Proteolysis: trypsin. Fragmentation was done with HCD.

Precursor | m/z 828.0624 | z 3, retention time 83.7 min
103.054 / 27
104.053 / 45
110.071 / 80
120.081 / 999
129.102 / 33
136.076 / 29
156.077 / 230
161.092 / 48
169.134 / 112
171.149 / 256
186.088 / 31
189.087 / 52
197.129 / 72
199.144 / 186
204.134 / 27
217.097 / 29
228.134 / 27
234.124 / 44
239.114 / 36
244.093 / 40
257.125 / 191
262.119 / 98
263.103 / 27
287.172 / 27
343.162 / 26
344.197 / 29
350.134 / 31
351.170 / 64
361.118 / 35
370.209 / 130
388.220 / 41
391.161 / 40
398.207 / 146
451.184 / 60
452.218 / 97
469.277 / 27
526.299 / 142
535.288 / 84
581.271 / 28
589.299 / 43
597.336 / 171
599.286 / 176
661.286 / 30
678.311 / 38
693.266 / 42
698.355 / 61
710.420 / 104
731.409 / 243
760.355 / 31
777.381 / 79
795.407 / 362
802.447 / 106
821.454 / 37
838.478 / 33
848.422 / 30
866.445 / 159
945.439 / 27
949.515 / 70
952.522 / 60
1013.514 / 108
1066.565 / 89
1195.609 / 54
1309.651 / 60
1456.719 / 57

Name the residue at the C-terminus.
The residue is lysine (K).

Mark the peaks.
104.053 = imm(M), 120.081 = imm(F), 129.102 = y1-H2O, 161.092 = a2, 169.134 = internal PV-CO, 186.088 = internal AN, 189.087 = b2, 197.129 = internal PV, 204.134 = y2, 228.134 = internal LN, 234.124 = internal NF-CO, 262.119 = internal NF, 263.103 = internal FD, 287.172 = y3-CH4SO, 343.162 = internal DLN, 344.197 = internal PVF, 350.134 = internal SFD, 351.170 = y3, 361.118 = internal NMD, 388.220 = y4-CH4SO, 398.207 = y7++, 451.184 = b4, 452.218 = y4, 535.288 = y5-CH4SO, 581.271 = y5-H2O, 599.286 = y5, 661.286 = b6-NH3, 678.311 = b6, 698.355 = y6, 731.409 = y7-CH4SO, 760.355 = b7-NH3, 777.381 = b7, 795.407 = y7, 802.447 = y8-CH4SO, 848.422 = b8, 866.445 = y8, 945.439 = b9-NH3, 949.515 = y9-CH4SO, 1013.514 = y9

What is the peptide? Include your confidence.
TSFDLNVANMDNFFAPVFTM(ox)GK
Confidence in the match: 90%